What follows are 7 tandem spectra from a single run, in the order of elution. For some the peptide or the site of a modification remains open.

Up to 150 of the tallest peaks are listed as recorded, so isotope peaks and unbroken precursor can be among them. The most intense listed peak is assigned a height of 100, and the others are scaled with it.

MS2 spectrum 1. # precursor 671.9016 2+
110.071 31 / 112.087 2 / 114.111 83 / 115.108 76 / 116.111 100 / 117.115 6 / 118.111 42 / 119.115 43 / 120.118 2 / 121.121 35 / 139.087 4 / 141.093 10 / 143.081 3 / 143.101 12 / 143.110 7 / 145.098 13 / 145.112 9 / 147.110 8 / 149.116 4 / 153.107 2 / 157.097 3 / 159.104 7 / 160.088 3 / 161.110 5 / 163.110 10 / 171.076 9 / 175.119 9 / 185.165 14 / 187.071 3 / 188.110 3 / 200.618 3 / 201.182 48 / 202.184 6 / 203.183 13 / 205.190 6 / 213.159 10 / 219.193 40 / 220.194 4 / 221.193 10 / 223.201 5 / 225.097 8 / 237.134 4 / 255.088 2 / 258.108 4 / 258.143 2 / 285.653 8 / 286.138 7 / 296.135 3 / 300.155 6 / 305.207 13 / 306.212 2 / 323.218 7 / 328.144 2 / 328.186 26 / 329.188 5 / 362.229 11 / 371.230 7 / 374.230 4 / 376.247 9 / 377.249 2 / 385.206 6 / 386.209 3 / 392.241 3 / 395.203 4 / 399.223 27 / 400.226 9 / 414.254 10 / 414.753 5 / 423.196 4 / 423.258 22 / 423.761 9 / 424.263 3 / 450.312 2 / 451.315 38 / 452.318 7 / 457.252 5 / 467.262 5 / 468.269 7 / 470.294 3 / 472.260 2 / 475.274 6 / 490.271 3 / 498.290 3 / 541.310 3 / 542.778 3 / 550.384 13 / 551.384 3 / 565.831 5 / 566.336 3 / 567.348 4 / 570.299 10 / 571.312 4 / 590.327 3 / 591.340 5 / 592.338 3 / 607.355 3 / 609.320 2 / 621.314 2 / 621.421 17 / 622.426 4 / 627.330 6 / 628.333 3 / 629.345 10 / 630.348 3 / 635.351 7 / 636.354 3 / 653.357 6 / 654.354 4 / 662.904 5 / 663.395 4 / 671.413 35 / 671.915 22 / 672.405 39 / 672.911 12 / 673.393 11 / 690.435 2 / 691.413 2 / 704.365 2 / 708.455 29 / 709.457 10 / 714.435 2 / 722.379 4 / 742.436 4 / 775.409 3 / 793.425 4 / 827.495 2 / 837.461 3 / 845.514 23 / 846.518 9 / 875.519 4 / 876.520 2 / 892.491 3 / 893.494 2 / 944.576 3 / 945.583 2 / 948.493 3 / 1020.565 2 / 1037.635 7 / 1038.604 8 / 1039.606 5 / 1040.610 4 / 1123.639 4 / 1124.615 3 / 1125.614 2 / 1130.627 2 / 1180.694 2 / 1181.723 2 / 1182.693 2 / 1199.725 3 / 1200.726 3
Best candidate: VIDAVHSAVK(+304.21) (99%)
Elemental formula: C53[13C]7H103N16[15N]O17; Theoretical neutral mass: 1341.7923 Da; Matched intensity: 56%; Taxon: Penaeus vannamei; Measured neutral mass: 1341.789 Da
Identified fragments: 110.071 [imm H], 114.111 [reporter], 115.108 [reporter], 116.111 [reporter], 117.115 [reporter], 118.111 [reporter], 119.115 [reporter], 120.118 [reporter], 121.121 [reporter], 185.165 [a2], 213.159 [b2], 258.143 [int. SAV], 286.138 [int. DAV], 296.135 [int. HSA], 300.155 [int. IDA], 328.186 [b3], 329.188 [b3 isotope], 371.230 [a4], 395.203 [int. AVHS], 399.223 [b4], 400.226 [b4 isotope], 414.254 [y5-H2O++], 414.753 [y5-H2O++ isotope], 423.196 [int. DAVH], 423.258 [y5++], 423.761 [y5++ isotope], 424.263 [y5++ 2nd isotope], 451.315 [y1], 452.318 [y1 isotope], 470.294 [a5], 498.290 [b5], 550.384 [y2], 551.384 [y2 isotope], 565.831 [y8++], 566.336 [y8++ isotope], 607.355 [a6], 621.421 [y3], 622.426 [y3 isotope], 635.351 [b6], 636.354 [b6 isotope], 662.904 [precursor-H2O++], 663.395 [precursor-NH3++], 690.435 [y4-H2O], 704.365 [b7-H2O], 708.455 [y4], 709.457 [y4 isotope], 722.379 [b7], 775.409 [b8-H2O], 793.425 [b8], 827.495 [y5-H2O], 845.514 [y5], 846.518 [y5 isotope], 892.491 [b9], 893.494 [b9 isotope], 944.576 [y6], 945.583 [y6 isotope], 1130.627 [y8]

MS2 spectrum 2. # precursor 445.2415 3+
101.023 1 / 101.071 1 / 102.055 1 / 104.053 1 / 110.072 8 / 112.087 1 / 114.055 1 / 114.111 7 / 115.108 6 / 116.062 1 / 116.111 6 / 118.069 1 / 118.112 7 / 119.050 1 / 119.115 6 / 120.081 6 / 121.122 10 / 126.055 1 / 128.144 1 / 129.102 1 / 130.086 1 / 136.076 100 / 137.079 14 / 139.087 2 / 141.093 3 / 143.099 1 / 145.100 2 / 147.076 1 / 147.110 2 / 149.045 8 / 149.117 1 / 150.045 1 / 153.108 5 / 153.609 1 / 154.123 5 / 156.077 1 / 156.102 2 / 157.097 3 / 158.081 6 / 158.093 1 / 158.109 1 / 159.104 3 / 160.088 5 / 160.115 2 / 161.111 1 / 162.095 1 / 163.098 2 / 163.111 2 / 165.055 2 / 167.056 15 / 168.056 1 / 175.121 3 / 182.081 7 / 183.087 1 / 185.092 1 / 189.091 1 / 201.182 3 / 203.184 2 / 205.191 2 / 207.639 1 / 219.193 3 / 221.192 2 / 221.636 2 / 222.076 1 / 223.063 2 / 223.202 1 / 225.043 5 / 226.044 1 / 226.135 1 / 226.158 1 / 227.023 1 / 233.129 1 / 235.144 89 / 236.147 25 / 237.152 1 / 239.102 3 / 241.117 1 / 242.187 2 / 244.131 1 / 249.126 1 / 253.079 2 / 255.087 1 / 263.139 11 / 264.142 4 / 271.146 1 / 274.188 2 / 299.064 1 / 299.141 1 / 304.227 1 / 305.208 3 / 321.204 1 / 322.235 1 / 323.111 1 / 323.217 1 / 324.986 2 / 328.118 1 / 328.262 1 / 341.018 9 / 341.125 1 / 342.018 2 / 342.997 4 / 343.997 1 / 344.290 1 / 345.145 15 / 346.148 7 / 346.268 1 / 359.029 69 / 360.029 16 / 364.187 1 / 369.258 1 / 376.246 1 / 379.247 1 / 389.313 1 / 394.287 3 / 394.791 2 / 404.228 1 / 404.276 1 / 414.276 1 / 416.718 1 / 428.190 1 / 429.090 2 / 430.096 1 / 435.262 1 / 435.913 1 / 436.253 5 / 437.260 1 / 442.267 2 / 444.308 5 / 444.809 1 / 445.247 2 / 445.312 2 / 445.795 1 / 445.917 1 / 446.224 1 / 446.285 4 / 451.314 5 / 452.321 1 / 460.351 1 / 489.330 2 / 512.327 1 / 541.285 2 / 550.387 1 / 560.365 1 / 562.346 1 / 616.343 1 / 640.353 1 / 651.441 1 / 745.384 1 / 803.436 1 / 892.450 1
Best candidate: (+304.21)-HFENVEVR (40%); else something unlisted (60%)
Measured neutral mass: 1332.703 Da
Identified fragments: 102.055 [imm E], 110.072 [imm H], 112.087 [imm R-NH3], 114.111 [reporter], 115.108 [reporter], 116.111 [reporter], 118.112 [reporter], 119.115 [reporter], 121.122 [reporter], 158.093 [y1-NH3], 175.121 [y1], 221.636 [b1++], 274.188 [y2], 364.187 [y6-H2O++], 414.276 [a1], 416.718 [b4++], 442.267 [b1], 445.247 [precursor+++], 616.343 [y5], 745.384 [y6], 892.450 [y7]

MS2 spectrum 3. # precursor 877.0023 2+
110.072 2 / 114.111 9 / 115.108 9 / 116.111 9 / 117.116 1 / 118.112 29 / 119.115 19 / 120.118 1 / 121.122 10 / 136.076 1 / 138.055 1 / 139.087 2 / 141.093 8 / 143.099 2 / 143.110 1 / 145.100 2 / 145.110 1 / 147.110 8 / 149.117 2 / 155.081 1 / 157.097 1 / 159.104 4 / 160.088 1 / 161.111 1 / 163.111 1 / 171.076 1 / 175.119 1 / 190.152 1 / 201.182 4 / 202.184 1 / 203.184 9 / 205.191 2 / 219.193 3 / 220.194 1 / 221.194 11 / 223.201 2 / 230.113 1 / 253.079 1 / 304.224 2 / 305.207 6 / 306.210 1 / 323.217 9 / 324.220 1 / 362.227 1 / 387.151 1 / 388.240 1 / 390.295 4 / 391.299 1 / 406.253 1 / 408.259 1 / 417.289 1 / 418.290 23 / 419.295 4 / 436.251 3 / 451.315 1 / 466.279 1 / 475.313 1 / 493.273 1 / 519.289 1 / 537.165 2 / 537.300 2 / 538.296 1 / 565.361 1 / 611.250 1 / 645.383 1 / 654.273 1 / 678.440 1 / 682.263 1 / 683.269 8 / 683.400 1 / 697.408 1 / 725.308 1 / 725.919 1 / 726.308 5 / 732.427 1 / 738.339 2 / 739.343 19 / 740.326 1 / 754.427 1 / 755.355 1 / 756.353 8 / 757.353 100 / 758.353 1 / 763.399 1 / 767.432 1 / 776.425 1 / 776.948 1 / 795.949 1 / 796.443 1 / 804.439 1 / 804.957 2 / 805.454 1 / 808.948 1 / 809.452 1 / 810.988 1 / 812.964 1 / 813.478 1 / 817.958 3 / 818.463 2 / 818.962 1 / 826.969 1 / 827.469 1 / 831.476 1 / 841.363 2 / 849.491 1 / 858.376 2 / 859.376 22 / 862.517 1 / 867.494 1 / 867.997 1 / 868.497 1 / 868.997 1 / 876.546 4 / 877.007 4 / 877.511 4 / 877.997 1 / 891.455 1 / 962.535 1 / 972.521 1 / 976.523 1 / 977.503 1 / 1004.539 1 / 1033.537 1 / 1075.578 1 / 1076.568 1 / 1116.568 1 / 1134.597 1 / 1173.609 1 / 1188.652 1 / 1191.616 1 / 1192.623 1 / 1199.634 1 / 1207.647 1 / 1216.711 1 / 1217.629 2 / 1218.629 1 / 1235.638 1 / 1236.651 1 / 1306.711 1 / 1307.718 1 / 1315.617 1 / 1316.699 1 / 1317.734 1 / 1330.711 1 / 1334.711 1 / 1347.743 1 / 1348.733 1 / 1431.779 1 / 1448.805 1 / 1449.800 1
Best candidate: (+304.21)-MTPEQLAIK(+304.21)N (25%); else something unlisted (75%)
Measured neutral mass: 1751.990 Da
Identified fragments: 114.111 [reporter], 115.108 [reporter], 116.111 [reporter], 117.116 [reporter], 118.112 [reporter], 119.115 [reporter], 120.118 [reporter], 121.122 [reporter], 408.259 [a1], 436.251 [b1], 519.289 [b2-H2O], 537.300 [b2], 565.361 [y2], 678.440 [y3], 763.399 [b4], 810.988 [b9++], 877.007 [precursor++], 877.511 [precursor++ isotope], 891.455 [b5], 1004.539 [b6], 1075.578 [b7], 1188.652 [b8], 1216.711 [y8]

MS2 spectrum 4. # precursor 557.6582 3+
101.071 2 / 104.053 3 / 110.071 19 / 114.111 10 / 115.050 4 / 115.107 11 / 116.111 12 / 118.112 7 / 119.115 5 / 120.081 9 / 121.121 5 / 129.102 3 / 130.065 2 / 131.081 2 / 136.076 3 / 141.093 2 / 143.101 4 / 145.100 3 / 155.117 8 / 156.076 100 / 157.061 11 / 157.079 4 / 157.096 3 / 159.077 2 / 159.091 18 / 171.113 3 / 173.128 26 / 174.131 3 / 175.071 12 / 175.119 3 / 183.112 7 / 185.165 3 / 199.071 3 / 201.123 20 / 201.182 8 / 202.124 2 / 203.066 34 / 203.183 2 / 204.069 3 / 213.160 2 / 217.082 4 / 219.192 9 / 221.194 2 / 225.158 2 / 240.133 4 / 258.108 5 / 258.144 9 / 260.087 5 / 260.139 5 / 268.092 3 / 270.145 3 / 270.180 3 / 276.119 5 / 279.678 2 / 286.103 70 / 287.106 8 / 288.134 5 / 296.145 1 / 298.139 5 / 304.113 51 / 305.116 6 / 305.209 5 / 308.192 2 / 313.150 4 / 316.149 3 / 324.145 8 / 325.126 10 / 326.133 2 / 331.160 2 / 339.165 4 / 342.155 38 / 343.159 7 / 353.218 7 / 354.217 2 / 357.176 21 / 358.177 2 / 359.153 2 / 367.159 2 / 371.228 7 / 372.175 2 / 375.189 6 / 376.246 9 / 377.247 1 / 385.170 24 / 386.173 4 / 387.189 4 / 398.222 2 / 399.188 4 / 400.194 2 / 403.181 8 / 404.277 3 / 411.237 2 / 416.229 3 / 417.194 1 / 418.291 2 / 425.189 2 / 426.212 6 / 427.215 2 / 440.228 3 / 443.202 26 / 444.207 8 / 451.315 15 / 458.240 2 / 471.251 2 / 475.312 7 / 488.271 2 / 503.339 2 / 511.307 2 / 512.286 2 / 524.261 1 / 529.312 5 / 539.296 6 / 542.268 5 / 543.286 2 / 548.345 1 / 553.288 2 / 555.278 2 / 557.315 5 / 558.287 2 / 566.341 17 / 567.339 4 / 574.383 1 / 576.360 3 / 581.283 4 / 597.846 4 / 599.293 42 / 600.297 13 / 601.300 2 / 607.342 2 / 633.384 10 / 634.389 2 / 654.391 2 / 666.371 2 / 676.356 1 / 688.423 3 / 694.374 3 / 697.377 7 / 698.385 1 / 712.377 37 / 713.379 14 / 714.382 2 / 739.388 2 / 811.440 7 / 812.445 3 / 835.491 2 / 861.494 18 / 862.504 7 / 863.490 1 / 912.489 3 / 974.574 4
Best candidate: (+304.21)-AVTGLDLMDK(+304.21) (90%)
Elemental formula: C59[13C]14H127N17[15N]2O22S; Theoretical neutral mass: 1669.9534 Da; Matched intensity: 15%; Taxon: Penaeus vannamei; Measured neutral mass: 1669.953 Da; Cleavage: one end was not made by the enzyme
Identified fragments: 104.053 [imm M], 114.111 [reporter], 115.107 [reporter], 116.111 [reporter], 118.112 [reporter], 119.115 [reporter], 121.121 [reporter], 305.209 [cleaved tag], 376.246 [b1], 377.247 [b1 isotope], 451.315 [y1], 475.312 [b2], 539.296 [y7-H2O++], 566.341 [y2], 576.360 [b3], 633.384 [b4], 634.389 [b4 isotope], 697.377 [y3], 698.385 [y3 isotope], 861.494 [b6], 862.504 [b6 isotope], 974.574 [b7]

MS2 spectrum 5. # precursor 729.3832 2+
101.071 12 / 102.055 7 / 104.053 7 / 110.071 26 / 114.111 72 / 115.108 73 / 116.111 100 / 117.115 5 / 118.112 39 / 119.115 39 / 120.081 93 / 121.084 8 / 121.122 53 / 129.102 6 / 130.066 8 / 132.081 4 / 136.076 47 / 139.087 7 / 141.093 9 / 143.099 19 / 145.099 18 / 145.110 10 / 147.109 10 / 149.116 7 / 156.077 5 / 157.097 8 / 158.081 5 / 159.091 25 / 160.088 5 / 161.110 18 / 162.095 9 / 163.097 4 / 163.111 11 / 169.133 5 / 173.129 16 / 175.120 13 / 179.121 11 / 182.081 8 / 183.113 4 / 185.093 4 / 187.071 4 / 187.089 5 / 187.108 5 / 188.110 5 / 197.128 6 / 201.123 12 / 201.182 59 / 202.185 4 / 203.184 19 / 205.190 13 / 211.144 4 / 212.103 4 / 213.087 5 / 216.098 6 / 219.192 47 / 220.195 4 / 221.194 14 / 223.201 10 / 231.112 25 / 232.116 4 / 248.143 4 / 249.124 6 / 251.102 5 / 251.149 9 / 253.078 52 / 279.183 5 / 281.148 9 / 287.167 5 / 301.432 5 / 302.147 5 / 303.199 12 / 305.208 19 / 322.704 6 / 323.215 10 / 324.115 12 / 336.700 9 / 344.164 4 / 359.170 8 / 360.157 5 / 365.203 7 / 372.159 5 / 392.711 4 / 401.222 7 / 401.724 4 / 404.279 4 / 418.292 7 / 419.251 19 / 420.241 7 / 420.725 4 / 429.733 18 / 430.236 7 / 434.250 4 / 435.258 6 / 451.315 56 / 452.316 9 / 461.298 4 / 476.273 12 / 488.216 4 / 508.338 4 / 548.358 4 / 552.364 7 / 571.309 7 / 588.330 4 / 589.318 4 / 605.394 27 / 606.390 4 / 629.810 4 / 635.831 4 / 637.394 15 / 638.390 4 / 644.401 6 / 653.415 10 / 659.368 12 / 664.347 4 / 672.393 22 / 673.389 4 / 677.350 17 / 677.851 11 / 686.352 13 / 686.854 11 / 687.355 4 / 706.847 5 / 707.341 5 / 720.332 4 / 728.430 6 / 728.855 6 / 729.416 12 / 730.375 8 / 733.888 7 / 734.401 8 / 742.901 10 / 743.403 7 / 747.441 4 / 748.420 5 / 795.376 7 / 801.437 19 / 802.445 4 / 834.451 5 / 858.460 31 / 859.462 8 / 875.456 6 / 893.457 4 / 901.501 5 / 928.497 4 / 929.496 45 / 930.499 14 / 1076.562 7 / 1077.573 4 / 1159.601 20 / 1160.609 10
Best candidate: (+304.21)-NGPVEGAFTVY (99%)
Elemental formula: C60[13C]7H100N15[15N]O20; Theoretical neutral mass: 1456.7505 Da; Matched intensity: 35%; Measured neutral mass: 1456.752 Da; Cleavage: one end was not made by the enzyme
Identified fragments: 102.055 [imm E], 114.111 [reporter], 115.108 [reporter], 116.111 [reporter], 117.115 [reporter], 118.112 [reporter], 119.115 [reporter], 121.122 [reporter], 136.076 [imm Y], 182.081 [y1], 281.148 [y2], 419.251 [b1], 476.273 [b2], 644.401 [a4], 672.393 [b4], 801.437 [b5], 802.445 [b5 isotope], 858.460 [b6], 859.462 [b6 isotope], 901.501 [a7], 929.496 [b7], 930.499 [b7 isotope], 1076.562 [b8], 1077.573 [b8 isotope], 1159.601 [b9-H2O], 1160.609 [b9-H2O isotope]

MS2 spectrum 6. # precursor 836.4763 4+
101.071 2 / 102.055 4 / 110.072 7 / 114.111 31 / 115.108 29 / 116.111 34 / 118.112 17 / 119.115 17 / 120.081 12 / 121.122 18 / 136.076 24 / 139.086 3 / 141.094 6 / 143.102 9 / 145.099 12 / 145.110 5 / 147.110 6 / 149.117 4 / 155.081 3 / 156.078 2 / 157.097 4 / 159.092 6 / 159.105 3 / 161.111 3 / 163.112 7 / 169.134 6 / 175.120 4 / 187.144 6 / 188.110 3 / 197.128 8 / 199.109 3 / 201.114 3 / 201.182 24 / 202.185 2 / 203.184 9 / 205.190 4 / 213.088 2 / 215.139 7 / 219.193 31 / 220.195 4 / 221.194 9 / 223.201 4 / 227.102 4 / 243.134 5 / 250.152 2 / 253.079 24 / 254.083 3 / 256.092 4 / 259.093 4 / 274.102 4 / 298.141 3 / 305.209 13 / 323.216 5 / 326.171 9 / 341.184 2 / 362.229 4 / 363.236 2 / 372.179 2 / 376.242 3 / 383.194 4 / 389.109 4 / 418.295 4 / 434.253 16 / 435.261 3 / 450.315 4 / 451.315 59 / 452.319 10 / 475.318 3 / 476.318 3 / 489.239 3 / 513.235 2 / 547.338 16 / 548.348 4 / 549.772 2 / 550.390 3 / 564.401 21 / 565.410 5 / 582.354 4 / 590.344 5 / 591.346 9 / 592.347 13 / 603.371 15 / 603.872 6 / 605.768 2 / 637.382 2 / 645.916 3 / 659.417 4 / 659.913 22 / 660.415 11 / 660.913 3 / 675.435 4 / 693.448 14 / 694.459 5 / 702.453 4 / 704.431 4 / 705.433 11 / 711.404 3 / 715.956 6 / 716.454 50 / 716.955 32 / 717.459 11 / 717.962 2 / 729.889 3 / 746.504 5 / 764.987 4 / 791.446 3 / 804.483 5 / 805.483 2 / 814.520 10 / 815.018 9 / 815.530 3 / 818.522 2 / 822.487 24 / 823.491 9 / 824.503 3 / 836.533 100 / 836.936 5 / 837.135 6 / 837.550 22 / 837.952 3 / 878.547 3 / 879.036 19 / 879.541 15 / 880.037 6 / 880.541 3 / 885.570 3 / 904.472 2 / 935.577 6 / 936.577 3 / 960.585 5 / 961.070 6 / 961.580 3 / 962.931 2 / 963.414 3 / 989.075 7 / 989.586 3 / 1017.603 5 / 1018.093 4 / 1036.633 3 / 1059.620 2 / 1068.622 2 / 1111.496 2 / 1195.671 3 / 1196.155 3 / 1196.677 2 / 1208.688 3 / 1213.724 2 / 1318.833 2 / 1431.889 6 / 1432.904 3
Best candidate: (+304.21)-EIPK(+304.21)EILPVEYGGTN(+0.98)GTIEEIK(+304.21) (70%); else (+304.21)-EIPK(+304.21)EILPVEYGGTNGTIEEIK(+304.21) with an M+1 precursor (20%)
A deamidated peptide is hard to tell from a heavier isotope of the unmodified one.
Taxon: Penaeus vannamei; Measured neutral mass: 3341.876 Da
Identified fragments (best match): 102.055 [imm E], 114.111 [reporter], 115.108 [reporter], 116.111 [reporter], 118.112 [reporter], 119.115 [reporter], 121.122 [reporter], 136.076 [imm Y], 169.134 [int. PV-CO], 187.144 [int. TI-CO], 197.128 [int. PV], 215.139 [int. TI], 243.134 [int. EI], 256.092 [int. GTN(+0.98)-H2O], 259.093 [int. EE], 274.102 [int. GTN(+0.98)], 326.171 [int. PVE], 372.179 [int. IEE], 434.253 [b1], 451.315 [y1], 452.319 [y1 isotope], 547.338 [b2], 564.401 [y2], 603.371 [b5++], 603.872 [b5++ isotope], 659.913 [b6++], 660.415 [b6++ isotope], 660.913 [b6++ 2nd isotope], 675.435 [y3-H2O], 693.448 [y3], 716.454 [b7++], 716.955 [b7++ isotope], 717.459 [b7++ 2nd isotope], 717.962 [b7++ 3rd isotope], 764.987 [b8++], 804.483 [y4-H2O], 805.483 [y4-H2O isotope], 814.520 [b9++], 815.018 [b9++ isotope], 822.487 [y4], 823.491 [y4 isotope], 879.036 [b10++], 879.541 [b10++ isotope], 880.037 [b10++ 2nd isotope], 880.541 [b10++ 3rd isotope], 885.570 [int. PK(+304.21)EIL], 935.577 [y5], 936.577 [y5 isotope], 960.585 [b11++], 989.075 [b12++], 989.586 [b12++ isotope], 1017.603 [b13++], 1036.633 [y6], 1059.620 [b14-NH3++], 1195.671 [b17-H2O++], 1196.155 [b17-NH3++], 1208.688 [y8], 1318.833 [b6], 1431.889 [b7], 1432.904 [b7 isotope]

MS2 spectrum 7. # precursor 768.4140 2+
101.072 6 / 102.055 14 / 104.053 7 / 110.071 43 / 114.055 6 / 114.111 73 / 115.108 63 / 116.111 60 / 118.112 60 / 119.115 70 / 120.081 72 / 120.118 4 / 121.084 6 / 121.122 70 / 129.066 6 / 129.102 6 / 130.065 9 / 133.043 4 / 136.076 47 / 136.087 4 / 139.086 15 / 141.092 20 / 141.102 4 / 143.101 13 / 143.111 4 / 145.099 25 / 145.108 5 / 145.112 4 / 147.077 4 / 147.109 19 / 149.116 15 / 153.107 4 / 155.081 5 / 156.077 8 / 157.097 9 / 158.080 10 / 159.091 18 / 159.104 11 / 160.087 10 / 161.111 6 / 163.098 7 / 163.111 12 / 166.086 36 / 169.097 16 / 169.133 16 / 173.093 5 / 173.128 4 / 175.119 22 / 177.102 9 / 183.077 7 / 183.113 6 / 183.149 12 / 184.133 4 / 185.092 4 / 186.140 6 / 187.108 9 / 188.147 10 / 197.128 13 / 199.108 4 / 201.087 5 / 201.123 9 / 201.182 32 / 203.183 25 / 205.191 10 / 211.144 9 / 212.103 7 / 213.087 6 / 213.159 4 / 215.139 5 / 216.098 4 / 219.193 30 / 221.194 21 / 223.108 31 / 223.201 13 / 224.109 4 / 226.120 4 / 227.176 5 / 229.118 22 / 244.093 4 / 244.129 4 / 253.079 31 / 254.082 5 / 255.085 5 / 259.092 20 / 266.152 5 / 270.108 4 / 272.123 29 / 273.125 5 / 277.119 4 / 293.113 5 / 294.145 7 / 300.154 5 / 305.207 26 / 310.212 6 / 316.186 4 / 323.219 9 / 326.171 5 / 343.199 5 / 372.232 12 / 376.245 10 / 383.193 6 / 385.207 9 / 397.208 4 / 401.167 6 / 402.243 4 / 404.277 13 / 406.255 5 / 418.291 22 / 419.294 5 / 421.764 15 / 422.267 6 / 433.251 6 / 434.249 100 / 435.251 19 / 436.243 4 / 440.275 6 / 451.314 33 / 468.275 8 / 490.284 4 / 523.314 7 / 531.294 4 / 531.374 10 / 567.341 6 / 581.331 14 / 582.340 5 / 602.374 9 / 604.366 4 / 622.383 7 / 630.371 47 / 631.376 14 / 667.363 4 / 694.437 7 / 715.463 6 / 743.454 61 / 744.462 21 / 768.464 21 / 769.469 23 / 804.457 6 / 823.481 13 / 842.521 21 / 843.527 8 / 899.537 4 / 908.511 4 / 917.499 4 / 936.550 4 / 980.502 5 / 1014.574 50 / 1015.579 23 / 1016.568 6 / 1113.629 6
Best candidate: (+304.21)-EPVIVGDVEAGF (99%)
Elemental formula: C63[13C]7H110N15[15N]O22; Theoretical neutral mass: 1534.8186 Da; Matched intensity: 43%; Taxon: Penaeus vannamei; Measured neutral mass: 1534.813 Da; Cleavage: one end was not made by the enzyme
Identified fragments: 102.055 [imm E], 114.111 [reporter], 115.108 [reporter], 116.111 [reporter], 118.112 [reporter], 119.115 [reporter], 120.118 [reporter], 121.122 [reporter], 166.086 [y1], 223.108 [y2], 224.109 [y2 isotope], 272.123 [int. VGD], 273.125 [int. VGD isotope], 294.145 [y3], 300.154 [int. VEA], 310.212 [int. PVI], 385.207 [int. IVGD], 406.255 [a1], 434.249 [b1], 435.251 [b1 isotope], 531.294 [b2], 602.374 [a3], 630.371 [b3], 631.376 [b3 isotope], 715.463 [a4], 743.454 [b4], 744.462 [b4 isotope], 842.521 [b5], 843.527 [b5 isotope], 899.537 [b6], 1014.574 [b7], 1015.579 [b7 isotope], 1113.629 [b8]

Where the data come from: Sample species: Penaeus vannamei. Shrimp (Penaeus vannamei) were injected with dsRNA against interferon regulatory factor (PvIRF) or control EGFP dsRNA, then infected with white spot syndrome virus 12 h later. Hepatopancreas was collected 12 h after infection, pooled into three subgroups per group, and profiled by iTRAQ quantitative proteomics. Conditions of this sample: material: hepatopancreas; treatment: white spot syndrome virus infection; time: 12 h post infection. Protein cleavage by trypsin. Spectra were acquired on Q Exactive HF.